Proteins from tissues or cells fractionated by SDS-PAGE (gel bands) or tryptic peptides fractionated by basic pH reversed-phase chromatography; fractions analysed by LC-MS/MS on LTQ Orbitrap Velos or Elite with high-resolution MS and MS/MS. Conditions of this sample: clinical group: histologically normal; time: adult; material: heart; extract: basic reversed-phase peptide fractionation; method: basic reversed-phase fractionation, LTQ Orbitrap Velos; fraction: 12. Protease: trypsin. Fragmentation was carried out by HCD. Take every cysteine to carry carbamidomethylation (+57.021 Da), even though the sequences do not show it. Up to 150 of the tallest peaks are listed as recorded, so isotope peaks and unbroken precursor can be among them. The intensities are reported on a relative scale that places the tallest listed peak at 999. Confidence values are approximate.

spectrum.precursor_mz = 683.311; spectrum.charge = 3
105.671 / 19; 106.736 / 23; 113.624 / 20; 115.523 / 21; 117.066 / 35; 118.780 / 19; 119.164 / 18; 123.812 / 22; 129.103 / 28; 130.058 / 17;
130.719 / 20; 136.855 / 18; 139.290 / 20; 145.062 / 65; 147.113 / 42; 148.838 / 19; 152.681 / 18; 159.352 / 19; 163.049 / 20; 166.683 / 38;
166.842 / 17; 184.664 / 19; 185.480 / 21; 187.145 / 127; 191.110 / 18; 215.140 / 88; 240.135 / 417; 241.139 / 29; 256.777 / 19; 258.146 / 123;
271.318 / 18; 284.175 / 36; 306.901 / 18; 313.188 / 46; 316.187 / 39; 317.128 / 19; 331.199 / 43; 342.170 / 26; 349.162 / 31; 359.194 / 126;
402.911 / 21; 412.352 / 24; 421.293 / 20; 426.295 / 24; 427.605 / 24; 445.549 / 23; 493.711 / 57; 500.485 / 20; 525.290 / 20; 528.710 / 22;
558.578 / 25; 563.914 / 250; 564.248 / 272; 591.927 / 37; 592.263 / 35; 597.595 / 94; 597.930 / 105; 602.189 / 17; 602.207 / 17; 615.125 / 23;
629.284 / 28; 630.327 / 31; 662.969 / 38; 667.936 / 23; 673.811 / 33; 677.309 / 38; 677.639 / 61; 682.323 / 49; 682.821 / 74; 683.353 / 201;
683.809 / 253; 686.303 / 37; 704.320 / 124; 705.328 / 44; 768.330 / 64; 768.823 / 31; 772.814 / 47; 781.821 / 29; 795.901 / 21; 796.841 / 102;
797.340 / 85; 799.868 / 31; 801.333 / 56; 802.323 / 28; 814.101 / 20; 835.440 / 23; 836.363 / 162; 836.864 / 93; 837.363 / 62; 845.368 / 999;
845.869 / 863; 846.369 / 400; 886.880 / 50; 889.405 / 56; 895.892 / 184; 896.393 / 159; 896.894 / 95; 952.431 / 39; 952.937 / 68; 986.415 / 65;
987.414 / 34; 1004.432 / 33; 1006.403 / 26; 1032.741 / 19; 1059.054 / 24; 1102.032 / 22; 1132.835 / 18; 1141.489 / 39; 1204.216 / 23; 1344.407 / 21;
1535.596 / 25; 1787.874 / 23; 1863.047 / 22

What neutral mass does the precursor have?
That works out to 2046.911 Da: (m/z − 1.00728) × 3.

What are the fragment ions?
* 147.113 = y(1)
* 284.175 = y(2)
* 704.320 = y(5)
* 889.405 = y(7)
* 1004.432 = y(8)
* 1141.489 = y(9)
* 768.330 = y(13)^2
* 796.841 = y(14)^2
* 845.368 = y(15)^2
* 563.914 = y(15)^3
* 895.892 = y(16)^2
* 597.595 = y(16)^3
* 952.431 = y(17)^2
* 145.062 = b(1)
* 258.146 = b(2)
* 359.194 = b(3)
* 129.103 = y(1)-H2O
* 986.415 = y(8)-H2O
* 493.711 = y(8)-H2O^2
* 836.363 = y(15)-H2O^2
* 886.880 = y(16)-H2O^2
* 240.135 = b(2)-H2O
* 117.066 = a(1)
* 331.199 = a(3)
* 677.309 = precursor-H2O^3
* 677.639 = precursor-NH3^3
* 187.145 = internal LT-CO
* 215.140 = internal LT
* 349.162 = internal PGGH
* 241.139 = b(2)-H2O iso1
* 564.248 = y(15)^3 iso1
* 597.930 = y(16)^3 iso1
* 705.328 = y(5) iso1
* 797.340 = y(14)^2 iso1
* 836.864 = y(15)-H2O^2 iso1
* 837.363 = y(15)-H2O^2 iso2
* 845.869 = y(15)^2 iso1
* 846.369 = y(15)^2 iso2
* 896.393 = y(16)^2 iso1
* 896.894 = y(16)^2 iso2
* 952.937 = y(17)^2 iso1
* 987.414 = y(8)-H2O iso1

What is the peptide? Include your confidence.
1) (+43.01)-TLTPGGHAEHDGQPYCHK (very strong, 99%)